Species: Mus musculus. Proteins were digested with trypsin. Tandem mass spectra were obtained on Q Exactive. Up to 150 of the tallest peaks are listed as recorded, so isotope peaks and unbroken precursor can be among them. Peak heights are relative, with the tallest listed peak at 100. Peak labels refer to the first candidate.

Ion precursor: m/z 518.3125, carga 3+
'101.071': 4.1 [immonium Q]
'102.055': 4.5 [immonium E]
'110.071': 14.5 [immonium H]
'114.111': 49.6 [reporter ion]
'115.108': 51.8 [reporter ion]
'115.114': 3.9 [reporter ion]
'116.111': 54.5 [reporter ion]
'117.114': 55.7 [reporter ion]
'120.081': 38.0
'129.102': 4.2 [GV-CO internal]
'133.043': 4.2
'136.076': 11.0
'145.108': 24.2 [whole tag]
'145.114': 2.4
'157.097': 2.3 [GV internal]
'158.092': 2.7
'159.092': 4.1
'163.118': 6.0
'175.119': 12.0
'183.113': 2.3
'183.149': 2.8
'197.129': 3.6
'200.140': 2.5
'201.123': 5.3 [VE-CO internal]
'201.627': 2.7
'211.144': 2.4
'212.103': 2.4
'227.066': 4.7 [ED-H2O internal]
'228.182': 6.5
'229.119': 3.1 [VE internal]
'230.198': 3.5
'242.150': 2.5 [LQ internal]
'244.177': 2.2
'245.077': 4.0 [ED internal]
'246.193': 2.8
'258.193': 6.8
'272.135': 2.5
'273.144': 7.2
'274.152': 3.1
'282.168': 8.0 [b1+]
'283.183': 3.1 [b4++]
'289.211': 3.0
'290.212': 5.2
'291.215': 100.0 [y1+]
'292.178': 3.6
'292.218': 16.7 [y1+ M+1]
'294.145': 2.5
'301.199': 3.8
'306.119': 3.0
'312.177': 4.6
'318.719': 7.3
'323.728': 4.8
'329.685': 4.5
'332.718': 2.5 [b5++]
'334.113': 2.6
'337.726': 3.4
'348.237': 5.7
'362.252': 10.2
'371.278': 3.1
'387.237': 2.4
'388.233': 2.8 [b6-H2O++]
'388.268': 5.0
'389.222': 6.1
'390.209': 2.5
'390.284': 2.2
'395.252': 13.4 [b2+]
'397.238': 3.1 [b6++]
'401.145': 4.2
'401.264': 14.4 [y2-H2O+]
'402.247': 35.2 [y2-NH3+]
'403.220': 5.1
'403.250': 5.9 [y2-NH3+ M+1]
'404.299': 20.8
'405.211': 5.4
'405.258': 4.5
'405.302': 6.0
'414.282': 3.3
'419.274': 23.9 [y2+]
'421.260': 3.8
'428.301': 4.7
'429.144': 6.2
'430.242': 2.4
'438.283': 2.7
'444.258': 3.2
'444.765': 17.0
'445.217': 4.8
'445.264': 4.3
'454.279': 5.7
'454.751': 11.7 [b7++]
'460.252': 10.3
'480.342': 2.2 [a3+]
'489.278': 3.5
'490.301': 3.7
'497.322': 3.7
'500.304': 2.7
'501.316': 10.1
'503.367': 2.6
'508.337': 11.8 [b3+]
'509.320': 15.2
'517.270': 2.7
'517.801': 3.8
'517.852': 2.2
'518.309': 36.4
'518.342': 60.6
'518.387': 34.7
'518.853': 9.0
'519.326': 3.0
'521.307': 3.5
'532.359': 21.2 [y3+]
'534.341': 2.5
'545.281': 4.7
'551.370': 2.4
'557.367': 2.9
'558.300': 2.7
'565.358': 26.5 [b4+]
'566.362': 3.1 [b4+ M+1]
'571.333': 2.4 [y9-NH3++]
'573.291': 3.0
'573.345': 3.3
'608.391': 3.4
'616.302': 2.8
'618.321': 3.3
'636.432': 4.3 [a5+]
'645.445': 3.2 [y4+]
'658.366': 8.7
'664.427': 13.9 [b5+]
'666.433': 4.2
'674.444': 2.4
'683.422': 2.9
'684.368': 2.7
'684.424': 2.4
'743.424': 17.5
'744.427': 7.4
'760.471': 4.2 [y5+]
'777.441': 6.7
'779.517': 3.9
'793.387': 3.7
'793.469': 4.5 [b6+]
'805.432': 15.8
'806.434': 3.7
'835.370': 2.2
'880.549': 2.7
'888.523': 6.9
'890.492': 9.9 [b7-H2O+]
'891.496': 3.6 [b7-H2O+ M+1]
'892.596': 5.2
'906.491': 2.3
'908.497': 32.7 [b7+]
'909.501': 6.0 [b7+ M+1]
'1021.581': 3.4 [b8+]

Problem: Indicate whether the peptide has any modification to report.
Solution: Yes, it bears an iTRAQ 4-plex tag on the N-terminus and an iTRAQ 4-plex tag on K11.

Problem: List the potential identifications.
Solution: [iTRAQ4plex]-HLLGVEDLLQK[iTRAQ4plex]
Conf.: confident, 99%

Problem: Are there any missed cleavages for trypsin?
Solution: None present.

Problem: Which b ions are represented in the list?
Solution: b1, b2, b3, b4, b5, b6, b7 and b8.

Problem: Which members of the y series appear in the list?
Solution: y1, y2, y3, y4 and y5.